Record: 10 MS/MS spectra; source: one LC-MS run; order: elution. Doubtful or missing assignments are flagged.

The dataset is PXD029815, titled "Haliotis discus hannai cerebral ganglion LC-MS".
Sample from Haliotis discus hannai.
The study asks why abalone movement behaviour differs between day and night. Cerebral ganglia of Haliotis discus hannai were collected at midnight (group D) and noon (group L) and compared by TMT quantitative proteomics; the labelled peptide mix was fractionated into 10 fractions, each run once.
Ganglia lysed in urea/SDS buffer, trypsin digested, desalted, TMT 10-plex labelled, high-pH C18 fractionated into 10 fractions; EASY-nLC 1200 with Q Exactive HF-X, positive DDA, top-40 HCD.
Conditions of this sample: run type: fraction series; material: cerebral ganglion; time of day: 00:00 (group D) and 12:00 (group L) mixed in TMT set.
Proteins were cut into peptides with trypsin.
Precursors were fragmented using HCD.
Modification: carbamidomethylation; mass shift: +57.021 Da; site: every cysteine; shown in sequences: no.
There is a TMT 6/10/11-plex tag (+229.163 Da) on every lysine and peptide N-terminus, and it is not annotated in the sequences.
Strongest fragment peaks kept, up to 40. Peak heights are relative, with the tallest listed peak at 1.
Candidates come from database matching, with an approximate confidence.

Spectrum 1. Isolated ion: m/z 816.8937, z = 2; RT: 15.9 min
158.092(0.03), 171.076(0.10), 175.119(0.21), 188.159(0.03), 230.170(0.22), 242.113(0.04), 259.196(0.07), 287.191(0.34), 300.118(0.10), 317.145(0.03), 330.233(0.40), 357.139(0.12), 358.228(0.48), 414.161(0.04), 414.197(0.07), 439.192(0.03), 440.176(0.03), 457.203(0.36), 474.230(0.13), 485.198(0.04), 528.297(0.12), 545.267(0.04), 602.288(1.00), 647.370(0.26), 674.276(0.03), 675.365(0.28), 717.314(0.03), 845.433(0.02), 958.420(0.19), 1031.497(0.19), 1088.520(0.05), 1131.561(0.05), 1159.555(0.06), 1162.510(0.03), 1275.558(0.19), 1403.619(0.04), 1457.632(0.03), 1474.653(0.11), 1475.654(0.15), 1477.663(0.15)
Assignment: GAP(ox)GFP(ox)GADGAP(ox)GER - 0.75 / something unlisted - 0.25
Marked peaks: 158.092 y1-NH3, 171.076 int P(ox)G, 175.119 y1, 230.170 tag ion, 242.113 int AP(ox)G, 259.196 a1, 287.191 b1, 300.118 int P(ox)GE, 330.233 a2, 357.139 int P(ox)GAD, 358.228 b2, 414.161 int P(ox)GADG, 457.203 y4-NH3, 474.230 y4, 485.198 int P(ox)GADGA, 528.297 b4, 545.267 y5, 602.288 y6, 647.370 a5, 675.365 b5, 717.314 y7, 845.433 b7, 958.420 y10, 1031.497 b9, 1088.520 b10, 1131.561 a11, 1159.555 b11, 1162.510 y12, 1275.558 y13

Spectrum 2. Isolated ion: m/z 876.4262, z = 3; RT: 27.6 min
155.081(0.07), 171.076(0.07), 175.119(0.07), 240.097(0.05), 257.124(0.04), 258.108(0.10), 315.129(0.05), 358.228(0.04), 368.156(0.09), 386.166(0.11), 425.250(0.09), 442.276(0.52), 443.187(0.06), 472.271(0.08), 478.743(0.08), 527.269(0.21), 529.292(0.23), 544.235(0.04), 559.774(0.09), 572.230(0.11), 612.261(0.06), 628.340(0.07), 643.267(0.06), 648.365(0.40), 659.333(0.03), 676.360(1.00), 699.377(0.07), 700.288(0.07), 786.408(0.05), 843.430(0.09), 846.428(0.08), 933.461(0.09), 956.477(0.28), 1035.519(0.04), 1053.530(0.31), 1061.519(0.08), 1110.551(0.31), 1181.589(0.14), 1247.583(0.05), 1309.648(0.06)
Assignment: GANGFP(ox)GSQGEAGAAGPP(ox)GSAGEPGLR - 0.75 / something unlisted - 0.25
Marked peaks: 155.081 int GP, 171.076 int P(ox)G, 175.119 y1, 240.097 int P(ox)GS-H2O, 257.124 int GAAG, 258.108 int P(ox)GS, 315.129 int QGE, 358.228 b2, 386.166 int P(ox)GSQ, 425.250 y4-NH3, 442.276 y4, 443.187 int P(ox)GSQG, 472.271 b3, 478.743 y10^2, 527.269 y11^2, 529.292 b4, 572.230 int P(ox)GSQGE, 628.340 y6, 648.365 a5, 659.333 b5-NH3, 676.360 b5, 699.377 y7, 786.408 y8, 843.430 y9, 846.428 b7, 933.461 b8, 956.477 y10, 1035.519 y11-H2O, 1053.530 y11, 1061.519 b9, 1110.551 y12, 1181.589 y13, 1247.583 b11, 1309.648 y15

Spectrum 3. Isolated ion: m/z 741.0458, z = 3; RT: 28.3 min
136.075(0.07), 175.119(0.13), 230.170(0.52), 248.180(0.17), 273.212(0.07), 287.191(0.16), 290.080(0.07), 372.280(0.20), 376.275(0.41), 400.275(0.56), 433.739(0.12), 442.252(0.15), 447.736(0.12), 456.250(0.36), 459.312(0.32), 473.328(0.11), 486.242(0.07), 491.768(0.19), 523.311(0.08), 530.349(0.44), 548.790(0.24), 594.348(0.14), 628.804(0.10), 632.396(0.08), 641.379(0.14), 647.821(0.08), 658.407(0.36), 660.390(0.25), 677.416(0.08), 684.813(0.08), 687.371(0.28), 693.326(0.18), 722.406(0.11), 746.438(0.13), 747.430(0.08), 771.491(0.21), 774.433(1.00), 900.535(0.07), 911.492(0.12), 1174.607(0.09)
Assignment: GLPYNHANCEIQAM(ox)K at M+1 - 0.98
Marked peaks: 136.075 imm. Y, 230.170 tag ion, 287.191 b1, 290.080 int CE, 372.280 a2, 376.275 y1, 400.275 b2, 447.736 b6-NH3^2, 456.250 b6^2, 459.312 y2-CH4SO, 491.768 b7^2, 523.311 y2, 530.349 y3-CH4SO, 548.790 b8^2, 594.348 y3, 628.804 b9^2, 632.396 a4, 658.407 y4-CH4SO, 660.390 b4, 684.813 b10-NH3^2, 693.326 b10^2, 722.406 y4, 746.438 a5, 771.491 y5-CH4SO, 774.433 b5, 900.535 y6-CH4SO, 911.492 b6, 1174.607 y8-CH4SO

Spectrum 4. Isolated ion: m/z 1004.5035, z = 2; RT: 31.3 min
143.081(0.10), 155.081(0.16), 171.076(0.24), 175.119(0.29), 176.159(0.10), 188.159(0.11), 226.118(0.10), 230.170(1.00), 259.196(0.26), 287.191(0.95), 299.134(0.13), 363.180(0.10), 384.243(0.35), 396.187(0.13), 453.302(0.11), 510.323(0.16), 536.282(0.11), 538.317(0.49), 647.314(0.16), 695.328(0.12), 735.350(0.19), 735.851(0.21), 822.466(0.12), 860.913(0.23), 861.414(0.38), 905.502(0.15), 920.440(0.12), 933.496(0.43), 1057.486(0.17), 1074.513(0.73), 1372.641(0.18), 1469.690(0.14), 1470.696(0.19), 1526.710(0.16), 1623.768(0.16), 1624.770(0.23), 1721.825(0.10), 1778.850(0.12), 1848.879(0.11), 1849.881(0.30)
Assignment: GPPGPP(ox)GQPGPQGFQGMR at M+1 - 0.75 / something unlisted - 0.25
Marked peaks: 143.081 int P(ox)G-CO, 155.081 int PG, 171.076 int P(ox)G, 175.119 y1, 226.118 int QP, 230.170 tag ion, 259.196 a1, 287.191 b1, 299.134 int P(ox)GQ, 363.180 y3, 384.243 b2, 396.187 int PP(ox)GQ, 453.302 a3, 510.323 a4, 538.317 b4, 695.328 y6, 735.350 y14^2, 735.851 y14^2 13C, 860.913 y17^2, 861.414 y17^2 13C, 905.502 a8, 920.440 y8, 933.496 b8, 1057.486 y10-NH3, 1074.513 y10, 1372.641 y13, 1469.690 y14, 1470.696 y14 13C, 1526.710 y15, 1623.768 y16, 1624.770 y16 13C

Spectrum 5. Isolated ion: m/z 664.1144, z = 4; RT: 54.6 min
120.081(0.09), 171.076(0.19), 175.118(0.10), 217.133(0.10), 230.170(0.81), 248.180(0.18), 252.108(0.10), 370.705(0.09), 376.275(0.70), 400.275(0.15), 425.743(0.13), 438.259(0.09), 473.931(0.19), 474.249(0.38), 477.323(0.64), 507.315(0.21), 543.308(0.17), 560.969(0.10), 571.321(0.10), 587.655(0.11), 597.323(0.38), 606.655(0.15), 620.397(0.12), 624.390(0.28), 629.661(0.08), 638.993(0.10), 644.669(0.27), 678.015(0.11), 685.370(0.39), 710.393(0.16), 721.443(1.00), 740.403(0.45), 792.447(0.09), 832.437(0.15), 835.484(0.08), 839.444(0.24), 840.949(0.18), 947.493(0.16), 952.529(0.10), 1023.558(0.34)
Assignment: AMRPFN(deam)KDFNHNPFTK at M+1 - 0.85 / something unlisted - 0.15
Marked peaks: 120.081 imm. F, 230.170 tag ion, 252.108 int NH, 376.275 y1, 473.931 b8^3, 474.249 b6^2, 477.323 y2, 560.969 b10^3, 571.321 b3-NH3, 606.655 b11^3, 624.390 y3, 644.669 b12^3, 710.393 b8^2, 721.443 y4, 832.437 b10-NH3^2, 835.484 y5, 840.949 b10^2, 947.493 b6

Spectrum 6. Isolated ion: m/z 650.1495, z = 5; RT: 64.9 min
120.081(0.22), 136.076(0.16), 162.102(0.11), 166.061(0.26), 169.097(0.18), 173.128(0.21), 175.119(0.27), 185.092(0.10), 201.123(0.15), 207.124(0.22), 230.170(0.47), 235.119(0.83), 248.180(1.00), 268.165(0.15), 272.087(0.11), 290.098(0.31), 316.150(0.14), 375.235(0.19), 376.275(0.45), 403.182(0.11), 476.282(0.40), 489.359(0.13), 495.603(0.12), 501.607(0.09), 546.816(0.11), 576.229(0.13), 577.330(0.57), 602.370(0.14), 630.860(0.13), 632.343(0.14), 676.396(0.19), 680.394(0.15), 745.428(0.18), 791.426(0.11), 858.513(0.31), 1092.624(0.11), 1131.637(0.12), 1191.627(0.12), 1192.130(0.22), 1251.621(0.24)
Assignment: LSSDLIPHPAVISEPAHPSFEDVTTSLR at M+2 - 0.90
Marked peaks: 120.081 imm. F, 175.119 y1, 230.170 tag ion, 268.165 int PAV, 272.087 int SSD-H2O, 290.098 int SSD, 316.150 int SDL, 375.235 y3, 403.182 int SSDL, 476.282 y4, 546.816 b8^2, 576.229 int PSFED, 577.330 y5, 630.860 b10^2, 632.343 b4, 676.396 y6, 680.394 b11^2, 745.428 b5, 791.426 y7, 858.513 b6, 1092.624 b8, 1251.621 y11

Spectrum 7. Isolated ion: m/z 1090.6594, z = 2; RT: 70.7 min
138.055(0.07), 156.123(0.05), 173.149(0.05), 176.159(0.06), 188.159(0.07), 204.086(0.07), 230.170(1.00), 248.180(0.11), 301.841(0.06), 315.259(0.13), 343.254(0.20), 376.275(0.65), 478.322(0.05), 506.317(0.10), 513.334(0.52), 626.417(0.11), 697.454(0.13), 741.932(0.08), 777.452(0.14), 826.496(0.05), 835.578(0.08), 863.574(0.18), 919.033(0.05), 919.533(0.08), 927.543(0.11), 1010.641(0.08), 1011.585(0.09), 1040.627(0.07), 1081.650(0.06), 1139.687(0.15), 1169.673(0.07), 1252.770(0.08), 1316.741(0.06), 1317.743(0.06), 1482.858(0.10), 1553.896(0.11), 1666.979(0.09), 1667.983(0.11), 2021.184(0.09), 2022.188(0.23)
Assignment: LYKFEITEALHK at M+1 - 0.99
Marked peaks: 230.170 tag ion, 315.259 a1, 343.254 b1, 376.275 y1, 478.322 a2, 506.317 b2, 513.334 y2, 626.417 y3, 697.454 y4, 741.932 b8^2, 777.452 b9^2, 826.496 y5, 835.578 a3, 863.574 b3, 919.033 y11^2, 919.533 y11^2 13C, 927.543 y6, 1010.641 b4, 1040.627 y7, 1081.650 precursor-NH3^2, 1139.687 b5, 1169.673 y8, 1252.770 b6, 1316.741 y9, 1317.743 y9 13C, 1482.858 b8, 1553.896 b9, 1666.979 b10, 1667.983 b10 13C

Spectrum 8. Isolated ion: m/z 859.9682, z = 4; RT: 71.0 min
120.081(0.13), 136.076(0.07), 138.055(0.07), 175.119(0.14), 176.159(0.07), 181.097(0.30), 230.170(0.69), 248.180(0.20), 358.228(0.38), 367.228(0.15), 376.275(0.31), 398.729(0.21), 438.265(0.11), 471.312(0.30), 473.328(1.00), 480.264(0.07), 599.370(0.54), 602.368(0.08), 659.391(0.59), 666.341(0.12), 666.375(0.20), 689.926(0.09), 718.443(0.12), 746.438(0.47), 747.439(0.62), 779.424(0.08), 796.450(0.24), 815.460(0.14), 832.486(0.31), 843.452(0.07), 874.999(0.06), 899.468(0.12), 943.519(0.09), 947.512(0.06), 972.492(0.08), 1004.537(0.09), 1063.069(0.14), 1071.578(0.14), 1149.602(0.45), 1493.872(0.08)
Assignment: HALDLLEKDPSAGGFN(deam)QLGAFHGEPK - 0.90
Marked peaks: 120.081 imm. F, 230.170 tag ion, 367.228 b1, 376.275 y1, 398.729 y5^2, 438.265 b2, 473.328 y2, 602.368 y3, 659.391 y4, 666.375 b4, 689.926 b8^2, 747.439 b9^2, 779.424 y5-NH3, 796.450 y5, 874.999 b12^2, 943.519 y6, 972.492 y17^2, 1063.069 b16^2, 1071.578 y8, 1493.872 b9

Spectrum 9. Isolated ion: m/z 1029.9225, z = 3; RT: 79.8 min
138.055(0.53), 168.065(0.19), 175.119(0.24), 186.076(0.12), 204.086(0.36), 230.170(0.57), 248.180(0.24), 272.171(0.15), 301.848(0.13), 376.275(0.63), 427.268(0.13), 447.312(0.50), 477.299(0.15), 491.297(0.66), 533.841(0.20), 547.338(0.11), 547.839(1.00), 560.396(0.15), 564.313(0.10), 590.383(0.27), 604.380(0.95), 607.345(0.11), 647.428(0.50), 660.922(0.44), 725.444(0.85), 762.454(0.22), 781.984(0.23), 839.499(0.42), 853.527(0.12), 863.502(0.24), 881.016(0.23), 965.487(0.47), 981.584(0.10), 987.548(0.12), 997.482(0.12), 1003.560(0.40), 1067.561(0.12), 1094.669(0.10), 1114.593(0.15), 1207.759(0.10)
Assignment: EKHQLIIEIDTLQGM(ox)TDSLAK at M+1 - 0.98
Marked peaks: 230.170 tag ion, 376.275 y1, 427.268 b3^2, 447.312 y2, 491.297 b4^2, 547.839 b5^2, 560.396 y3, 604.380 b6^2, 647.428 y4, 660.922 b7^2, 725.444 b8^2, 762.454 y5, 781.984 b9^2, 839.499 b10^2, 853.527 b3, 863.502 y6, 881.016 b11-H2O^2, 981.584 b4, 1003.560 y8-CH4SO, 1067.561 y8, 1094.669 b5, 1207.759 b6

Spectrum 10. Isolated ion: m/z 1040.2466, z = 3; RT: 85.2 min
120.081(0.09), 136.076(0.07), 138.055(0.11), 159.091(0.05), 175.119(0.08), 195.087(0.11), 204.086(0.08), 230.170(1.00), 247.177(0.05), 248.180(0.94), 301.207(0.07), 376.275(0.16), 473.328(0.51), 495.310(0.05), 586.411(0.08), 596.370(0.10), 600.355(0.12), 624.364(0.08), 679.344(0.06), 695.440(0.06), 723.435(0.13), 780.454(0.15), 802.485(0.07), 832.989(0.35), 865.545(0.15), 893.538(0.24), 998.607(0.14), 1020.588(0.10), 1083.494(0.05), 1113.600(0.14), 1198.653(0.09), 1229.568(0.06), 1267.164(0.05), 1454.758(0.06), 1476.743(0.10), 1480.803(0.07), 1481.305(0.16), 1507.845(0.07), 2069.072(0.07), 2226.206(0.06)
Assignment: HGSLVGIPYWDWTKPVSELPK with a sodium ion in place of a proton (+21.982 Da); the site is not settled - 0.90
Marked peaks: 136.076 imm. Y, 159.091 imm. W, 230.170 tag ion, 376.275 y1, 473.328 y2, 586.411 y3, 596.370 a4, 624.364 b4, 695.440 a5, 723.435 b5, 780.454 b6, 802.485 y5, 865.545 a7, 893.538 b7, 998.607 y7, 1113.600 y14^2, 1198.653 y16^2, 1267.164 b18^2, 1476.743 b11, 2226.206 y14